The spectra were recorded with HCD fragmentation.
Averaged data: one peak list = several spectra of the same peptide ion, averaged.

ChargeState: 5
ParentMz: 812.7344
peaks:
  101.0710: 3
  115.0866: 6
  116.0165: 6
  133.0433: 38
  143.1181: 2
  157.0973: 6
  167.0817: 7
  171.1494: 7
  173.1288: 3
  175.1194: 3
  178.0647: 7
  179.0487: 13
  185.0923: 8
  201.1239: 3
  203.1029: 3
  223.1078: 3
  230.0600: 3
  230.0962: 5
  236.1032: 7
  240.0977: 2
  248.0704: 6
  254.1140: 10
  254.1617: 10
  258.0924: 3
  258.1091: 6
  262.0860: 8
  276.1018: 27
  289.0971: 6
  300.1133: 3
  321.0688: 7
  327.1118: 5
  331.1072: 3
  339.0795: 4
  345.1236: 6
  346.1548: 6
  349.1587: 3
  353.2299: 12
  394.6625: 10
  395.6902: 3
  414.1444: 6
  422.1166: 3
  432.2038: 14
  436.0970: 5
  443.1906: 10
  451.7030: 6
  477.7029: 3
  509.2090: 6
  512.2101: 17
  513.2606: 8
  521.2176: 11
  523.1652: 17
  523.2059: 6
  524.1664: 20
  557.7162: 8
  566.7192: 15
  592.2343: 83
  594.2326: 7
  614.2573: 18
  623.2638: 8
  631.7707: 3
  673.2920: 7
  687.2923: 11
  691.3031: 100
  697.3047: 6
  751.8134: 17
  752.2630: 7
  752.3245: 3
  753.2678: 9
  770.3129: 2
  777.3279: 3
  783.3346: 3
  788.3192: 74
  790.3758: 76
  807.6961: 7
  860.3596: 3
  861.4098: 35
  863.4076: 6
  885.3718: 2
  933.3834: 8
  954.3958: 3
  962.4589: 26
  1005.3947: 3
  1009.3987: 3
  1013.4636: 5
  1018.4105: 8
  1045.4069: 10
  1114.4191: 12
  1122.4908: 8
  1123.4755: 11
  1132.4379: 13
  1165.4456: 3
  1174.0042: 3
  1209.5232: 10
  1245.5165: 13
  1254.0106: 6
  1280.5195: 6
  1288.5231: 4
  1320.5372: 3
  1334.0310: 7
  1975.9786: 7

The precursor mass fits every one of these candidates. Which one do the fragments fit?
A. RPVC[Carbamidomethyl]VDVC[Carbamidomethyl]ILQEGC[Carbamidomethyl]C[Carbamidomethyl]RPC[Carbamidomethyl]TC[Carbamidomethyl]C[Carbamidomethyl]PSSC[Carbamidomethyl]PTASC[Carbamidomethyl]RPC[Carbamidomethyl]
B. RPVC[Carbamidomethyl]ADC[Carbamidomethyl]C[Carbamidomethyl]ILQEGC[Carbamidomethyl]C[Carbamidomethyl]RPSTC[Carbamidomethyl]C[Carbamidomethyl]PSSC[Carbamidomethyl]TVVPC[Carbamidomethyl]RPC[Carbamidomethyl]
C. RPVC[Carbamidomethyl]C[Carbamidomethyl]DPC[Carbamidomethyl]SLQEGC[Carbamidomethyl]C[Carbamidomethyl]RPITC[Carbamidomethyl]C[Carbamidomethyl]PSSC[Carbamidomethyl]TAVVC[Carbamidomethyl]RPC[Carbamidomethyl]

C, peptide RPVC[Carbamidomethyl]C[Carbamidomethyl]DPC[Carbamidomethyl]SLQEGC[Carbamidomethyl]C[Carbamidomethyl]RPITC[Carbamidomethyl]C[Carbamidomethyl]PSSC[Carbamidomethyl]TAVVC[Carbamidomethyl]RPC[Carbamidomethyl]. Matches among the b and y ions: 8 for A, 15 for B and 35 for C.

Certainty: very strong
Peak identities: 179.0487: y1+ | 276.1018: y2+ | 432.2038: y3+ | 592.2343: y4+ | 691.3031: y5+ | 346.1548: y5++ | 790.3758: y6+ | 395.6902: y6++ | 861.4098: y7+ | 962.4589: y8+ | 1122.4908: y9+ | 1209.5232: y10+ | 697.3047: y12++ | 777.3279: y13++ | 254.1617: b2+ | 353.2299: b3+ | 513.2606: b4+ | 673.2920: b5+ | 788.3192: b6+ | 394.6625: b6++ | 885.3718: b7+ | 443.1906: b7++ | 1045.4069: b8+ | 523.2059: b8++ | 1132.4379: b9+ | 566.7192: b9++ | 1245.5165: b10+ | 623.2638: b10++ | 687.2923: b11++ | 751.8134: b12++ | 1018.4105: b16++ | 1123.4755: b18++ | 1174.0042: b19++ | 1254.0106: b20++ | 1334.0310: b21++ | 258.0924: y2-H2O+ | 770.3129: b6-H2O+ | 1114.4191: b9-H2O+ | 557.7162: b9-H2O++ | 614.2573: b10-H2O++ | 1009.3987: b16-H2O++ | 157.0973: internal-PS-CO | 167.0817: internal-PS-H2O | 173.1288: internal-SL-CO | 185.0923: internal-PS | 201.1239: internal-SL | 230.0600: internal-C[Carbamidomethyl]S-H2O | 240.0977: internal-QE-H2O | 248.0704: internal-C[Carbamidomethyl]S | 258.1091: internal-QE | 262.0860: internal-TC[Carbamidomethyl] | 321.0688: internal-C[Carbamidomethyl]C[Carbamidomethyl] | 327.1118: internal-PC[Carbamidomethyl]S-H2O | 345.1236: internal-PC[Carbamidomethyl]S | 422.1166: internal-TC[Carbamidomethyl]C[Carbamidomethyl] | 436.0970: internal-C[Carbamidomethyl]C[Carbamidomethyl]D | 101.0710: Imm-Q | 133.0433: Imm-C(cam) | 752.3245: b12++ isotope